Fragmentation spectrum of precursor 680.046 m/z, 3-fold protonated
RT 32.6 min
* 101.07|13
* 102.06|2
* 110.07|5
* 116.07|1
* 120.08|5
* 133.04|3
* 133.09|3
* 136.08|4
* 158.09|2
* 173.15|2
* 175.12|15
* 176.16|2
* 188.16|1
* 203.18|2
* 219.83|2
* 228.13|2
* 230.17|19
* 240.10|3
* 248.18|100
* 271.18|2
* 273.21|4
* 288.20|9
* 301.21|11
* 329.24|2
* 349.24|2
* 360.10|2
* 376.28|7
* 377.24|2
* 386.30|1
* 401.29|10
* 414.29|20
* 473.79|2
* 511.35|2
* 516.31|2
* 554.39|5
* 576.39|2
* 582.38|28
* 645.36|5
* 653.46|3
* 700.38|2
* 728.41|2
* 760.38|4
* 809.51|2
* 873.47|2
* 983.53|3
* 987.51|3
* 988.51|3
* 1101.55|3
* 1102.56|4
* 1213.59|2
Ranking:
* [+229.1629]-ALPAVQQNNLDEDLIR - very strong
Chemical formula: C85[13C]4H149N24[15N]O29; Calculated mass: 2037.1058 Da; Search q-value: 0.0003; Protein: Ubiquitin-like modifier-activating enzyme 1 (UBA1, P22314); Organism: Homo sapiens; Measured neutral mass: 2037.116 Da
Fragment ions: 175.12 = y1; 288.20 = y2; 401.29 = y3; 516.31 = y4; 645.36 = y5; 760.38 = y6; 873.47 = y7; 987.51 = y8; 1101.55 = y9; 301.21 = b1; 414.29 = b2; 511.35 = b3; 582.38 = b4; 809.51 = b6; 158.09 = y1-NH3; 271.18 = y2-NH3; 273.21 = a1; 386.30 = a2; 554.39 = a4; 360.10 = DED internal; 101.07 = imm(Q); 102.06 = imm(E); 230.17 = tag ion; 988.51 = y8 M+1; 1102.56 = y9 M+1

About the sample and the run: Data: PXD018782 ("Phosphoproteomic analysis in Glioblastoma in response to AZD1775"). Species: Homo sapiens. Protease for the digest: trypsin. Fragmentation mode: HCD.